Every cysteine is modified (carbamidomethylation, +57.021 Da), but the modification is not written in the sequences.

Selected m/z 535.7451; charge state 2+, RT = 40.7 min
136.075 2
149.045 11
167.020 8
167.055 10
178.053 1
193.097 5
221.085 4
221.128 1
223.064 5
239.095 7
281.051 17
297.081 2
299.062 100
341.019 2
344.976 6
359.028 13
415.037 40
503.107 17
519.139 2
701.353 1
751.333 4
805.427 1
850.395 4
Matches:
* GYVDCLTDK (prob. 90%)
Modifications: only the fixed ones; Explained intensity: 5%; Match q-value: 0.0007; Taxon: Mus musculus; Stretches of unproven order: G1-Y2, D4-K9
Matched peaks: 136.075 imm Y, 193.097 a2, 751.333 y6, 850.395 y7

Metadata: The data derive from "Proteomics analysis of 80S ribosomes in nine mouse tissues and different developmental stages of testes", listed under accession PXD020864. Organism of origin: Mus musculus. Conditions of this sample: material: testis; time: 4 weeks postnatal; extract: 80S ribosome (monosome) proteins. Cleavage enzyme: trypsin. Instrument: Orbitrap Fusion Lumos (fragmentation by HCD).